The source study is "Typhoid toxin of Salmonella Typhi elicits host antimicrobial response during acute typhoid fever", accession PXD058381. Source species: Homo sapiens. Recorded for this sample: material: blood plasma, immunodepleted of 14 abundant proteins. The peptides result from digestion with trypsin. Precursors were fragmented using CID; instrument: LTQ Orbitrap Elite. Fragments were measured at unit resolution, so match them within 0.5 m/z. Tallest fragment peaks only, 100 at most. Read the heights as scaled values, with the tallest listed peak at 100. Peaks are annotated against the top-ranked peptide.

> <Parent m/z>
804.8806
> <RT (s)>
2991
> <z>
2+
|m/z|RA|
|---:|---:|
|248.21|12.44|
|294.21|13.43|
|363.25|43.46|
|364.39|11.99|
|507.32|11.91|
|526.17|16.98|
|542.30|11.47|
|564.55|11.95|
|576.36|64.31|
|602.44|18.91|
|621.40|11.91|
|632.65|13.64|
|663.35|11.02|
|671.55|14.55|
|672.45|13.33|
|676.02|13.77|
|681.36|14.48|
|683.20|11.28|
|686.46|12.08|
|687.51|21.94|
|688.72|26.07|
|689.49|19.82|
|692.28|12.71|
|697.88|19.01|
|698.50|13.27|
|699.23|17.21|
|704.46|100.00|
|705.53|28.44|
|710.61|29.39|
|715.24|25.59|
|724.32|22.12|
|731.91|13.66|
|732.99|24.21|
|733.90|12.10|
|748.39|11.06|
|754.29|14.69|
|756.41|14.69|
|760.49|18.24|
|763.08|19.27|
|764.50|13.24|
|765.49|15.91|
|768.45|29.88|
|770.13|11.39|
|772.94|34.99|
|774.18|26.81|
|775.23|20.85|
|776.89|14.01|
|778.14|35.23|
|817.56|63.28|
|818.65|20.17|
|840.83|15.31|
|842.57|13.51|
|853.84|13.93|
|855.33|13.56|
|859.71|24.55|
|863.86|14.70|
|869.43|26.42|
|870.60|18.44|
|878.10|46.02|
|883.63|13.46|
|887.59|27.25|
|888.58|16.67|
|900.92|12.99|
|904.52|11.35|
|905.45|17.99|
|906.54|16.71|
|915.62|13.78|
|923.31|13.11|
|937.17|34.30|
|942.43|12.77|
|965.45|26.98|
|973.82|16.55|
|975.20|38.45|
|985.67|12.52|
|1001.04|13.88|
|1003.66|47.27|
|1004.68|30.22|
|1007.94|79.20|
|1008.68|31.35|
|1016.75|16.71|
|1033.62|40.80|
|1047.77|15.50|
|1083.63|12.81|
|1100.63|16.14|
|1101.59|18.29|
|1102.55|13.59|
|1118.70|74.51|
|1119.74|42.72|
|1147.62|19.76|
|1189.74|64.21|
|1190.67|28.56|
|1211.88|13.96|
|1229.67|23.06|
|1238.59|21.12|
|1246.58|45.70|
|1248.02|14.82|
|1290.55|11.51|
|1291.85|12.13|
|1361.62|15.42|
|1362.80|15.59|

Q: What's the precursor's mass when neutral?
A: Take the m/z, subtract 1.00728, multiply what remains by 2, and you get 1607.747 Da.

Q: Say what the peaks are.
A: 248.21 y2, 363.25 y3, 576.36 y5, 704.46 y6, 817.56 y7, 1003.66 y8, 1118.70 y9, 1189.74 y10, 732.99 y13 2+, 905.45 b9, 1033.62 b10, 1147.62 b11, 1246.58 b12, 1361.62 b13, 686.46 y6-H2O, 1100.63 y9-H2O, 1101.59 y9-NH3, 887.59 b9-H2O, 1229.67 b12-NH3, 364.39 y3 M+1, 705.53 y6 M+1, 818.65 y7 M+1, 888.58 b9-H2O M+1, 1004.68 y8 M+1, 1102.55 y9-NH3 M+1, 1119.74 y9 M+1, 1190.67 y10 M+1, 1362.80 b13 M+1

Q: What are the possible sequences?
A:
1) SGSSTAS(+27.99)WIQNVDTK: 0.90

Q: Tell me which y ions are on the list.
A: y2, y3, y5, y6, y7, y8, y9, y10 and y13.

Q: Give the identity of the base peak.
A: You are looking at y6 at m/z 704.46, which corresponds to the last 6 residues (QNVDTK), charge 1+.